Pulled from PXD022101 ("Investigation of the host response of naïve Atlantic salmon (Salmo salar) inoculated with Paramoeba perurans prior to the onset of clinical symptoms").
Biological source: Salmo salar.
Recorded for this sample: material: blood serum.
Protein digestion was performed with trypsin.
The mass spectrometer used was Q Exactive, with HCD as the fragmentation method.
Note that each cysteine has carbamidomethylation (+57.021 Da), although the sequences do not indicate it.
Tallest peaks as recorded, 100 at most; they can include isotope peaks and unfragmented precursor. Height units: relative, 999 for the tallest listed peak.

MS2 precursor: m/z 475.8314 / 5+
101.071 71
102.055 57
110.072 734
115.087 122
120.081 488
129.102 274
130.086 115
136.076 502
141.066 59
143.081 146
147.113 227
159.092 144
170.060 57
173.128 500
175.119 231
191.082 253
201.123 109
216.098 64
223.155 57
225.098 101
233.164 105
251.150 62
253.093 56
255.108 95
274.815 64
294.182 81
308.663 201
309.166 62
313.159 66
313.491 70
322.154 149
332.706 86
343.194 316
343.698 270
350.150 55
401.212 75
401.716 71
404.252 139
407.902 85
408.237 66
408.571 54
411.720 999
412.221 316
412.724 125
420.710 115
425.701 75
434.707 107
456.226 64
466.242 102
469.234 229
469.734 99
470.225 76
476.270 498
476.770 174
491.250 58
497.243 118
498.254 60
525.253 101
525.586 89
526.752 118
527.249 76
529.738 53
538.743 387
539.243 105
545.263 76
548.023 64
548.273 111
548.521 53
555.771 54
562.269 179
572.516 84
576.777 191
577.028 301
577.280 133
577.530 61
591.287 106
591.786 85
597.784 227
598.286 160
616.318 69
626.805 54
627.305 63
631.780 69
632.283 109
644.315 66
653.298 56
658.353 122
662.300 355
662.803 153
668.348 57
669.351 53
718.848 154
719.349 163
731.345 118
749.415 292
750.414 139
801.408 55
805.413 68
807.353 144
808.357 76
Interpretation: ADRPGFASHLEAADDHPRQER - confident, 99%
Theoretical neutral mass: 2374.1163 Da
Cleavages seen: 12 of 20
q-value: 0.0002
Protein: Integrin beta (ITB1, C0HBK5)
Location: 743-763
Protein's organism: Salmo salar
Fragment assignments: {"411.72": "y6++", "110.07": "imm. H", "120.08": "imm. F", "662.30": "y11++", "343.19": "y5++", "412.22": "y6++ iso1", "343.70": "y5++ iso1", "175.12": "y1", "469.23": "y7++", "597.78": "y10++", "562.27": "y9++", "719.35": "y12++ iso1", "598.29": "y10++ iso1", "718.85": "y12++", "662.80": "y11++ iso1", "412.72": "y6++ iso2", "526.75": "y8++", "497.24": "b5", "591.29": "b11++", "525.25": "y13+++", "469.73": "y7++ iso1", "525.59": "y13+++ iso1", "591.79": "b11++ iso1", "527.25": "y8++ iso1", "470.23": "b9++", "101.07": "imm. Q", "313.49": "y7+++ iso1", "616.32": "a6", "805.41": "y6-NH3", "644.32": "b6", "313.16": "y7+++", "274.82": "y6+++", "627.31": "b12++ iso1", "668.35": "y5-NH3", "102.06": "imm. E", "653.30": "y11-H2O++", "626.81": "b12++"}